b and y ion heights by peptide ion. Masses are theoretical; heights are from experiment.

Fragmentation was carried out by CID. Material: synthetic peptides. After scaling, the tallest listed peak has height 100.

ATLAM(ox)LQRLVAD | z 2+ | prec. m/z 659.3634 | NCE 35
    205.082: 1.9 [y2]
    286.176: 0.3 [b3]
    304.150: 1.6 [y3]
    351.201: 0.1 [y6^2]
    357.213: 0.4 [b4]
    407.743: 0.2 [y7^2]
    417.234: 2.2 [y4]
    451.250: 16.0 [b8^2]
    481.260: 0.2 [y8^2]
    504.249: 0.8 [b5]
    507.792: 52.0 [b9^2]
    516.779: 0.4 [y9^2]
    557.326: 100.0 [b10^2]
    573.321: 5.1 [y10^2]
    573.336: 5.1 [y5]
    592.845: 59.7 [b11^2]
    617.333: 1.5 [b6]
    623.845: 0.2 [y11^2]
    701.394: 1.7 [y6]
    745.391: 3.6 [b7]
    814.478: 1.3 [y7]
    901.492: 7.5 [b8]
    961.514: 1.3 [y8]
    1014.576: 14.3 [b9]
    1032.551: 0.8 [y9]
    1113.645: 10.5 [b10]
    1145.635: 0.1 [y10]
    1184.682: 0.1 [b11]

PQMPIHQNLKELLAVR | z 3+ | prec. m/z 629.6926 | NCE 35
    175.119: 0.1 [y1]
    226.119: 15.4 [b2]
    274.187: 1.1 [y2]
    286.200: 0.2 [y5^2]
    345.224: 1.5 [y3]
    352.681: 1.2 [b6^2]
    357.159: 8.1 [b3]
    414.769: 1.5 [y7^2]
    454.212: 0.8 [b4]
    458.309: 3.7 [y4]
    471.311: 2.1 [y8^2]
    473.732: 5.9 [b8^2]
    528.332: 4.9 [y9^2]
    530.274: 3.7 [b9^2]
    567.296: 4.2 [b5]
    571.393: 4.8 [y5]
    592.362: 6.0 [y10^2]
    594.321: 10.3 [b10^2]
    658.843: 4.2 [b11^2]
    660.891: 11.0 [y11^2]
    700.435: 9.6 [y6]
    704.355: 3.2 [b6]
    715.385: 4.5 [b12^2]
    717.433: 4.1 [y12^2]
    765.959: 97.0 [y13^2]
    771.927: 2.7 [b13^2]
    828.530: 4.7 [y7]
    831.480: 100.0 [y14^2]
    832.413: 17.5 [b7]
    856.979: 3.4 [b15^2]
    895.509: 6.7 [y15^2]
    941.614: 1.3 [y8]
    946.456: 1.4 [b8]
    1055.657: 2.1 [y9]
    1059.540: 2.5 [b9]
    1183.716: 1.0 [y10]
    1187.635: 0.5 [b10]
    1316.678: 0.3 [b11]
    1320.775: 0.4 [y11]
    1433.859: 0.1 [y12]

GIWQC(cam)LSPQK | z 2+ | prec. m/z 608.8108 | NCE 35
    171.113: 0.1 [b2]
    275.171: 1.7 [y2]
    357.192: 4.4 [b3]
    372.224: 48.7 [y3]
    430.718: 1.2 [y7^2]
    459.256: 87.1 [y4]
    485.251: 3.3 [b4]
    523.758: 100.0 [y8^2]
    572.340: 12.4 [y5]
    580.300: 10.2 [y9^2]
    645.281: 7.5 [b5]
    732.371: 25.6 [y6]
    758.365: 56.6 [b6]
    845.397: 47.2 [b7]
    860.429: 19.6 [y7]
    942.450: 1.3 [b8]
    1046.509: 8.9 [y8]
    1070.509: 12.2 [b9]

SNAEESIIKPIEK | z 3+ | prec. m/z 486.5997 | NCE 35
    147.113: 0.4 [y1]
    195.123: 0.1 [y3^2]
    202.082: 11.4 [b2]
    243.650: 2.5 [y4^2]
    273.119: 2.7 [b3]
    276.155: 1.0 [y2]
    307.697: 1.3 [y5^2]
    364.239: 0.8 [y6^2]
    389.239: 0.5 [y3]
    402.162: 1.2 [b4]
    420.781: 1.9 [y7^2]
    464.297: 12.5 [y8^2]
    486.292: 0.3 [y4]
    486.753: 0.3 [b9^2]
    528.819: 34.7 [y9^2]
    531.205: 0.7 [b5]
    535.280: 0.2 [b10^2]
    591.822: 0.6 [b11^2]
    593.340: 28.2 [y10^2]
    614.387: 1.2 [y5]
    618.237: 0.4 [b6]
    628.858: 100.0 [y11^2]
    685.880: 3.3 [y12^2]
    727.471: 0.8 [y6]
    731.321: 4.8 [b7]
    840.555: 0.1 [y7]
    844.405: 0.4 [b8]
    927.587: 0.1 [y8]
    972.500: 0.1 [b9]
    1056.630: 0.1 [y9]

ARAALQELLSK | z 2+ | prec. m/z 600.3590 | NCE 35
    228.146: 5.2 [b2]
    234.145: 41.2 [y2]
    242.156: 1.2 [b5^2]
    299.183: 1.9 [b3]
    306.185: 2.5 [b6^2]
    347.229: 22.9 [y3]
    359.211: 0.3 [y6^2]
    370.706: 21.2 [b7^2]
    427.248: 16.6 [b8^2]
    451.271: 8.7 [y8^2]
    460.313: 34.0 [y4]
    483.304: 15.5 [b5]
    486.790: 1.6 [y9^2]
    527.306: 12.8 [b10^2]
    564.840: 1.8 [y10^2]
    589.356: 10.4 [y5]
    611.362: 15.3 [b6]
    717.414: 6.2 [y6]
    740.405: 73.5 [b7]
    830.498: 6.0 [y7]
    853.489: 75.4 [b8]
    901.535: 20.8 [y8]
    966.573: 100.0 [b9]
    972.572: 20.8 [y9]
    1053.605: 35.5 [b10]

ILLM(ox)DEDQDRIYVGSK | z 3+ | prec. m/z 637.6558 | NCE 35
    227.175: 4.8 [b2]
    234.145: 0.2 [y2]
    277.153: 0.6 [y5^2]
    291.166: 0.2 [y3]
    333.695: 0.2 [y6^2]
    340.259: 1.1 [b3]
    390.235: 0.4 [y4]
    411.745: 1.0 [y7^2]
    469.259: 0.5 [y8^2]
    487.295: 1.6 [b4]
    533.288: 3.1 [y9^2]
    553.298: 0.5 [y5]
    590.801: 2.8 [y10^2]
    602.322: 1.8 [b5]
    623.293: 1.2 [b10^2]
    655.323: 3.4 [y11^2]
    666.382: 0.3 [y6]
    712.836: 11.5 [y12^2]
    731.364: 0.3 [b6]
    761.366: 0.5 [b12^2]
    786.354: 24.7 [y13^2]
    810.901: 7.2 [b13^2]
    822.483: 0.8 [y7]
    839.411: 0.2 [b14^2]
    842.896: 100.0 [y14^2]
    846.391: 1.4 [b7]
    899.438: 11.7 [y15^2]
    937.510: 0.3 [y8]
    974.450: 0.2 [b8]
    1065.569: 0.4 [y9]
    1089.477: 0.3 [b9]
    1180.596: 0.2 [y10]
    1358.662: 0.1 [b11]

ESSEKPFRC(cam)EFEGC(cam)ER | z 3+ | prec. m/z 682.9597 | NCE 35
    217.082: 1.4 [b2]
    232.600: 0.1 [y3^2]
    261.110: 0.1 [y4^2]
    281.129: 0.2 [b5^2]
    304.114: 0.9 [b3]
    304.162: 0.9 [y2]
    325.632: 0.3 [y5^2]
    399.166: 0.5 [y6^2]
    403.190: 0.2 [b7^2]
    433.157: 1.6 [b4]
    463.687: 0.4 [y7^2]
    464.192: 1.1 [y3]
    481.241: 1.5 [b8^2]
    521.214: 14.5 [y4]
    543.703: 1.8 [y8^2]
    561.251: 2.5 [b5]
    561.256: 2.5 [b9^2]
    621.753: 4.5 [y9^2]
    625.777: 3.5 [b10^2]
    650.256: 12.3 [y5]
    658.304: 1.5 [b6]
    695.287: 2.7 [y10^2]
    699.311: 1.5 [b11^2]
    743.814: 100.0 [y11^2]
    763.833: 2.3 [b12^2]
    792.343: 0.7 [b13^2]
    797.325: 11.8 [y6]
    807.861: 28.9 [y12^2]
    872.359: 9.6 [b14^2]
    872.383: 9.6 [y13^2]
    926.367: 2.2 [y7]
    936.880: 5.2 [b15^2]
    959.415: 1.5 [y15^2]
    961.474: 0.3 [b8]
    1086.398: 3.1 [y8]
    1121.504: 0.6 [b9]
    1242.499: 0.1 [y9]
    1250.547: 0.1 [b10]
    1397.615: 0.1 [b11]
    1526.658: 0.1 [b12]
    1583.679: 0.1 [b13]

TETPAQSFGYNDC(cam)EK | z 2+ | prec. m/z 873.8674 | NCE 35
    276.155: 0.6 [y2]
    332.145: 3.1 [b3]
    429.198: 0.4 [b4]
    436.186: 3.1 [y3]
    443.174: 0.7 [y7^2]
    500.235: 1.2 [b5]
    551.213: 3.5 [y4]
    560.224: 0.4 [y9^2]
    624.253: 1.7 [y10^2]
    628.294: 4.0 [b6]
    659.772: 1.3 [y11^2]
    665.256: 8.1 [y5]
    708.298: 100.0 [y12^2]
    715.326: 4.1 [b7]
    758.822: 66.9 [y13^2]
    823.344: 1.2 [y14^2]
    828.319: 5.5 [y6]
    862.394: 4.3 [b8]
    885.341: 18.9 [y7]
    919.416: 1.3 [b9]
    1032.409: 13.0 [y8]
    1082.479: 3.1 [b10]
    1119.441: 21.9 [y9]
    1196.522: 1.9 [b11]
    1247.500: 7.5 [y10]
    1311.549: 2.1 [b12]
    1318.537: 1.8 [y11]
    1415.590: 16.7 [y12]
    1471.579: 0.6 [b13]
    1516.637: 2.3 [y13]
    1600.622: 1.8 [b14]

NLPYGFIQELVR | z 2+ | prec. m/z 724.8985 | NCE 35
    228.134: 1.0 [b2]
    274.187: 0.8 [y2]
    325.187: 0.5 [b3]
    379.232: 0.1 [y6^2]
    387.271: 0.6 [y3]
    452.766: 0.1 [y7^2]
    481.277: 0.1 [y8^2]
    488.250: 0.5 [b4]
    516.314: 1.0 [y4]
    545.272: 0.6 [b5]
    562.809: 0.2 [y9^2]
    611.335: 100.0 [y10^2]
    644.373: 2.3 [y5]
    667.877: 1.6 [y11^2]
    692.340: 1.4 [b6]
    757.457: 2.1 [y6]
    805.424: 1.0 [b7]
    904.525: 1.4 [y7]
    933.483: 0.7 [b8]
    961.547: 2.8 [y8]
    1062.526: 0.4 [b9]
    1124.610: 0.9 [y9]
    1175.609: 0.9 [b10]
    1221.663: 12.9 [y10]
    1274.678: 1.1 [b11]

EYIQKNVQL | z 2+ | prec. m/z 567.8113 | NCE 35
    260.160: 30.6 [y2]
    293.113: 20.9 [b2]
    359.229: 7.9 [y3]
    365.216: 4.3 [y6^2]
    406.197: 15.8 [b3]
    421.758: 24.6 [y7^2]
    438.235: 19.1 [b7^2]
    473.272: 6.8 [y4]
    502.264: 100.0 [b8^2]
    503.290: 1.8 [y8^2]
    534.256: 12.3 [b4]
    601.367: 42.7 [y5]
    662.351: 3.5 [b5]
    729.425: 45.6 [y6]
    776.394: 3.7 [b6]
    842.509: 26.4 [y7]
    875.462: 46.6 [b7]
    1003.521: 5.5 [b8]
    1005.573: 0.1 [y8]

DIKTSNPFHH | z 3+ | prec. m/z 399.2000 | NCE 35
    147.071: 0.1 [y2^2]
    156.077: 19.5 [y1]
    179.110: 0.1 [b3^2]
    229.118: 31.1 [b2]
    269.132: 100.0 [y4^2]
    273.150: 0.9 [b5^2]
    293.136: 6.0 [y2]
    326.154: 4.7 [y5^2]
    330.172: 9.4 [b6^2]
    357.213: 1.3 [b3]
    369.670: 4.5 [y6^2]
    378.698: 11.1 [b7^2]
    420.193: 7.2 [y7^2]
    440.204: 14.8 [y3]
    452.232: 0.8 [b8^2]
    458.261: 2.5 [b4]
    484.241: 95.8 [y8^2]
    520.762: 8.9 [b9^2]
    537.257: 69.1 [y4]
    540.783: 2.9 [y9^2]
    545.293: 7.2 [b5]
    651.300: 1.0 [y5]
    659.336: 29.8 [b6]
    738.332: 0.4 [y6]
    756.389: 0.3 [b7]
    839.379: 1.2 [y7]
    903.457: 0.5 [b8]

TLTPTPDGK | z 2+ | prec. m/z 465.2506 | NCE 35
    147.113: 0.2 [y1]
    204.134: 4.6 [y2]
    215.139: 37.1 [b2]
    307.661: 0.9 [y6^2]
    316.187: 35.3 [b3]
    358.185: 28.6 [y7^2]
    414.727: 0.4 [y8^2]
    416.214: 1.9 [y4]
    514.287: 0.9 [b5]
    517.262: 1.2 [y5]
    611.340: 0.1 [b6]
    614.314: 79.0 [y6]
    715.362: 100.0 [y7]
    726.367: 2.7 [b7]
    783.388: 0.2 [b8]
    828.446: 0.1 [y8]

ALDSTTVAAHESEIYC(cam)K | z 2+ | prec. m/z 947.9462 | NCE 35
    300.155: 2.2 [b3]
    307.143: 10.8 [y2]
    387.187: 5.8 [b4]
    470.207: 25.9 [y3]
    484.246: 3.6 [b10^2]
    488.235: 6.2 [b5]
    533.237: 7.1 [y8^2]
    568.756: 1.7 [y9^2]
    583.291: 18.2 [y4]
    592.283: 2.7 [b12^2]
    604.274: 15.2 [y10^2]
    688.351: 14.4 [b7]
    704.332: 9.0 [y12^2]
    712.333: 13.0 [y5]
    713.346: 4.9 [b14^2]
    754.856: 4.8 [y13^2]
    759.388: 71.6 [b8]
    798.372: 41.1 [y14^2]
    799.365: 22.9 [y6]
    830.425: 11.7 [b9]
    855.886: 32.3 [y15^2]
    912.428: 14.0 [y16^2]
    928.408: 30.4 [y7]
    967.484: 7.2 [b10]
    1065.467: 51.5 [y8]
    1096.527: 20.9 [b11]
    1136.504: 53.8 [y9]
    1183.559: 11.2 [b12]
    1207.541: 100.0 [y10]
    1306.610: 24.3 [y11]
    1312.602: 23.5 [b13]
    1407.657: 17.2 [y12]
    1425.686: 37.4 [b14]
    1588.749: 19.4 [b15]
    1748.780: 8.3 [b16]